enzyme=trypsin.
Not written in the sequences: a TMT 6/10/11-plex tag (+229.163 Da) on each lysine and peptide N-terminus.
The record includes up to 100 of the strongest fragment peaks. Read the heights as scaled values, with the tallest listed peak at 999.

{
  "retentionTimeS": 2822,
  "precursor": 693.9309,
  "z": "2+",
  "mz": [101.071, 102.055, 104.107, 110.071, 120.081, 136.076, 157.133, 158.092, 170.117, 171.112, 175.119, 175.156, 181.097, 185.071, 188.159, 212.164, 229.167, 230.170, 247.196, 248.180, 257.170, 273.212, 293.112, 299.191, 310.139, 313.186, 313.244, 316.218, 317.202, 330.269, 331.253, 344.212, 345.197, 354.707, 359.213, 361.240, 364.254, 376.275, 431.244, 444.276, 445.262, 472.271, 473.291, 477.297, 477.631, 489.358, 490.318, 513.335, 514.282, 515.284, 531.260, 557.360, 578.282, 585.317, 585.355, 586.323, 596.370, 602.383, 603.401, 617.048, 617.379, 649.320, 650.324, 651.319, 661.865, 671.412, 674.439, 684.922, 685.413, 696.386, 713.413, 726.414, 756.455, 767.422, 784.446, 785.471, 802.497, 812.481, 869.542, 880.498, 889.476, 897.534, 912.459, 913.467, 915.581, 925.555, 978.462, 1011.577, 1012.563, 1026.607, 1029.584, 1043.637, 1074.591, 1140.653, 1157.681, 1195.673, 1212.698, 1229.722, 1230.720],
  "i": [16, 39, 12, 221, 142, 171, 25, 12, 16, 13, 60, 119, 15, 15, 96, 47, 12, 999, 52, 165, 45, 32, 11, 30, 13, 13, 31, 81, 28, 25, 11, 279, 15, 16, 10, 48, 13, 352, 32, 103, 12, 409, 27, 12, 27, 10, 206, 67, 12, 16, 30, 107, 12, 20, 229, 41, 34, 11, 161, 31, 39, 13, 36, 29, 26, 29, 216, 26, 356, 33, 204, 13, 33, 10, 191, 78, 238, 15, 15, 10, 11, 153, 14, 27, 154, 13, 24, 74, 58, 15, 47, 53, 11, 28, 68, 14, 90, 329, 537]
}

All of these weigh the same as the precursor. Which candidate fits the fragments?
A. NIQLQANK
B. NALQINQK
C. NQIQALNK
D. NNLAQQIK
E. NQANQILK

C (NQIQALNK). Totals of matched b and y ions: 8 for A, 4 for B, 14 for C, 5 for D and 7 for E.

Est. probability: 0.99
Interpreted peaks: 101.071 is imm. Q, 230.170 is intact tag, 313.186 is internal-IQA, 316.218 is a1, 344.212 is b1, 376.275 is y1, 444.276 is a2, 472.271 is b2, 473.291 is y2-NH3, 490.318 is y2, 557.360 is a3, 585.355 is b3, 603.401 is y3, 674.439 is y4, 684.922 is prec-H2O++, 685.413 is prec-NH3++, 696.386 is b4-NH3, 713.413 is b4, 756.455 is a5, 767.422 is b5-NH3, 784.446 is b5, 785.471 is y5-NH3, 802.497 is y5, 869.542 is a6, 897.534 is b6, 915.581 is y6, 1011.577 is b7, 1026.607 is y7-NH3, 1043.637 is y7